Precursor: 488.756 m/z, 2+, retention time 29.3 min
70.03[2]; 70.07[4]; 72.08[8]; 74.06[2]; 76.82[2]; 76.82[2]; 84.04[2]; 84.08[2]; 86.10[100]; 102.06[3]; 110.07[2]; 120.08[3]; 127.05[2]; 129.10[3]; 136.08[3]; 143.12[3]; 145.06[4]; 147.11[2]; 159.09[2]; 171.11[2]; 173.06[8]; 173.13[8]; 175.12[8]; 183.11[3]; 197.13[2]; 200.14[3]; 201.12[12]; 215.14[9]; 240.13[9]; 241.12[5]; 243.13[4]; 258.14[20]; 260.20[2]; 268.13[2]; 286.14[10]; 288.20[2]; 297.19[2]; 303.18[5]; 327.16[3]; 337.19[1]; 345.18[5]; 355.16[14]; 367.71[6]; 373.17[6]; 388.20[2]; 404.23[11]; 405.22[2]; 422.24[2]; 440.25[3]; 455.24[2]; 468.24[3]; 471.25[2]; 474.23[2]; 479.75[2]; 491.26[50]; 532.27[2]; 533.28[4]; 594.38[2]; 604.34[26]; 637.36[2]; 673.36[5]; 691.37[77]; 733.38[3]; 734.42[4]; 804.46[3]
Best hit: N[+0.9840]GISLSTGAR (firm, 99%)
Modified residues: deamidation on N1
Chemical formula: C39H69N13O16
Share of listed intensity explained: 77%
Backbone bonds with an ion: 7 of 9
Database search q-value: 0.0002
Protein: Titin (PSYICH_LOCUS13344, A0A9P0D1M7)
Neutral mass: 975.497 Da
Labelled peaks: y1 (175.12), y3 (303.18), y4 (404.23), y5 (491.26), y6 (604.34), y7 (691.37), y8 (804.46), b2 (173.06), b3 (286.14), b4 (373.17), y5-NH3 (474.23), y7-H2O (673.36), y9-H2O 2+ (422.24), b3-H2O (268.13), b4-H2O (355.16), b5-H2O (468.24), a2 (145.06), a3 (258.14), a4 (345.18), p-H2O 2+ (479.75), internal GI-CO (143.12), internal GI (171.11), internal IS-CO (173.13), internal IS-H2O (183.11), internal IS (201.12), immonium T (74.06), immonium L/I (86.10)

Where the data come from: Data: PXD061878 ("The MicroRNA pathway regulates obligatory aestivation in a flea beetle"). The origin of the sample is Psylliodes chrysocephalus. Experimental condition: material: whole body, adult females (pool of 4). Proteins were proteolysed with trypsin. Acquired on Q Exactive with HCD.